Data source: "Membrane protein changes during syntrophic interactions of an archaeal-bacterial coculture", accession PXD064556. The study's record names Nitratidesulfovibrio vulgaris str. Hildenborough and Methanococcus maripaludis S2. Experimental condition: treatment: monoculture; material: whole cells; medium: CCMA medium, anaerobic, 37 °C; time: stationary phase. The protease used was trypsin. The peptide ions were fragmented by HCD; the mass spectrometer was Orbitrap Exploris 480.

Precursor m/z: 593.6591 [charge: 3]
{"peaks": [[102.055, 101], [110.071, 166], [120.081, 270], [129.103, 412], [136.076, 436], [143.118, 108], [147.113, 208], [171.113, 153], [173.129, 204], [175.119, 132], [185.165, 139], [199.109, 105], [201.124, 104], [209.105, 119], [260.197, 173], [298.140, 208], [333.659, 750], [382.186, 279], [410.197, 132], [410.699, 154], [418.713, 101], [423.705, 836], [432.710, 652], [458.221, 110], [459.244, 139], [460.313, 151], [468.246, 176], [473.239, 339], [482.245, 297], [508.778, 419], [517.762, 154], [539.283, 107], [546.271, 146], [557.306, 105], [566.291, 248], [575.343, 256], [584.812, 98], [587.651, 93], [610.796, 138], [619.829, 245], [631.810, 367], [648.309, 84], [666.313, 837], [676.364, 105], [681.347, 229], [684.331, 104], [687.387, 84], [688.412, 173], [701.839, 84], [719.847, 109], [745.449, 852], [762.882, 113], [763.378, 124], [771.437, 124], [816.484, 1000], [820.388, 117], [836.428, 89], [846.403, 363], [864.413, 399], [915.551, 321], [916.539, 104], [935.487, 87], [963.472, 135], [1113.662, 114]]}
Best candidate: AHRWDPTVAGIDTVLK (99%)
Modifications: none; Formula: C80H127N23O23; Mass error: +4.5 ppm; Matched intensity: 65%; Protein's organism: Methanococcus maripaludis; Neutral mass: 1777.955 Da; Order taken from the database: A1-H2, R3-D5, T13-V14
Ions assigned:
mz,ion
110.07,immonium H
129.10,y1-H2O+
143.12,VA-CO internal
147.11,y1+
171.11,VA internal
173.13,TV-CO internal
199.11,PT internal
201.12,TV internal
209.11,b2+
260.20,y2+
333.66,b5++
382.19,b6++
423.71,b7-H2O++
432.71,b7++
460.31,y4+
473.24,b8-H2O++
482.25,b8++
517.76,b9++
546.27,b10++
575.34,y5+
587.65,p-H2O+++
648.31,b5-H2O+
666.31,b5+
745.45,y7+
816.48,y8+
846.40,b7-H2O+
864.41,b7+
915.55,y9+
935.49,a8+
963.47,b8+
1113.66,y11+